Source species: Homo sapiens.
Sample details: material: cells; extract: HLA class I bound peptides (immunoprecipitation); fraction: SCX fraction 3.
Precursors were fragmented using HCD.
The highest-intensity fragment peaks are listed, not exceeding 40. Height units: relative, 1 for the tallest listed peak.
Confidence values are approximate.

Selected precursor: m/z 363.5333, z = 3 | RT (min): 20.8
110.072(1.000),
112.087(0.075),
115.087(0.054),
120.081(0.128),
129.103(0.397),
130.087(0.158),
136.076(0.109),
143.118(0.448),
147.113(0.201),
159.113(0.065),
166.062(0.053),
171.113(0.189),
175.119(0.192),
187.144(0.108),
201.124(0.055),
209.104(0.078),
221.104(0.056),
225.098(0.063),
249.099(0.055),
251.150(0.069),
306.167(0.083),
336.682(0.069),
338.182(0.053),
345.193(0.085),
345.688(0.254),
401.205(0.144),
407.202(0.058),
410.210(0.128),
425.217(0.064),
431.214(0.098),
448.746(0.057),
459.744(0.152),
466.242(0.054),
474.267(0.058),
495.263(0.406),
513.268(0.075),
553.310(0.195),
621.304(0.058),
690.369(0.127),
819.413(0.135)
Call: VAVEHSYRK
Estimated confidence: confident
Mods: none | Mass error: +0.6 ppm | Intensity explained: 73% | Bonds covered: 6 of 8 | Measured neutral mass: 1087.578 Da | Order not fixed by the main ion series: S6-R8
Assigned peaks:
ion	m/z
immonium H	110.07
immonium R-NH3	112.09
y1-H2O	129.10
y1-NH3	130.09
immonium Y	136.08
a2	143.12
y1	147.11
b2	171.11
int. HS	225.10
y5-H2O^2	336.68
y5^2	345.69
y6-H2O^2	401.21
int. SYR	407.20
y6^2	410.21
y7^2	459.74
y8^2	495.26
y4	553.31
y5	690.37
y6	819.41